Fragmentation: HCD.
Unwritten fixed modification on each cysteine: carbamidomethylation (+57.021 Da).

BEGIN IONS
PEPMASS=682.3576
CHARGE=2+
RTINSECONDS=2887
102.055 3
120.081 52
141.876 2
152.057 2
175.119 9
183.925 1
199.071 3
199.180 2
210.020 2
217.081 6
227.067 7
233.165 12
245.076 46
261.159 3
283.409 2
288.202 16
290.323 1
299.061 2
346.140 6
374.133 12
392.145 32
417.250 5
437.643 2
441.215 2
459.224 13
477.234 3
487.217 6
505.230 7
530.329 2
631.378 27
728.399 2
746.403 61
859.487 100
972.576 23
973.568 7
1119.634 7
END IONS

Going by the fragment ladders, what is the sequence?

The precursor sits at m/z 682.3576 with charge 2+, so the neutral mass is 1362.701 Da.

y ladder from the C-terminus, baseline water + proton = 19.018:
y1 175.119: +156.101 = R
y2 288.202: +113.083 = L/I
y3 417.250: +129.048 = E
y4 530.329: +113.079 = L/I
y5 631.378: +101.049 = T
y6 746.403: +115.025 = D
y7 859.487: +113.084 = L/I
y8 972.576: +113.089 = L/I
y9 1119.634: +147.058 = F
Step from the last y ion to MH+: 244.07 = a gap that could be D + E, or M(+15.99) + P

b series, N-terminal end first, starting from the mass of a proton (1.007):
b2 245.076: +244.069 = a gap that could be D + E, or M(+15.99) + P
b3 392.145: +147.069 = F
b4 505.230: +113.085 = L/I

These steps get as far as {244.069}FLLDTLELR, leaving the gaps open. L = Leu or Ile.

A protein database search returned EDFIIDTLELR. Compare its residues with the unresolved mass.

244.069: ED, 244.070 by calculation
The peptide's calculated mass is 1362.703 Da.

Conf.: 99%
Peak assignments: {"102.055": "a1", "120.081": "Imm-F", "175.119": "y1", "217.081": "a2", "227.067": "b2-H2O", "233.165": "int(FI-CO)", "245.076": "b2", "261.159": "int(FI)", "288.202": "y2", "374.133": "b3-H2O", "392.145": "b3", "417.250": "y3", "477.234": "a4", "487.217": "b4-H2O", "505.230": "b4", "530.329": "y4", "631.378": "y5", "728.399": "y6-H2O", "746.403": "y6", "859.487": "y7", "972.576": "y8", "1119.634": "y9"}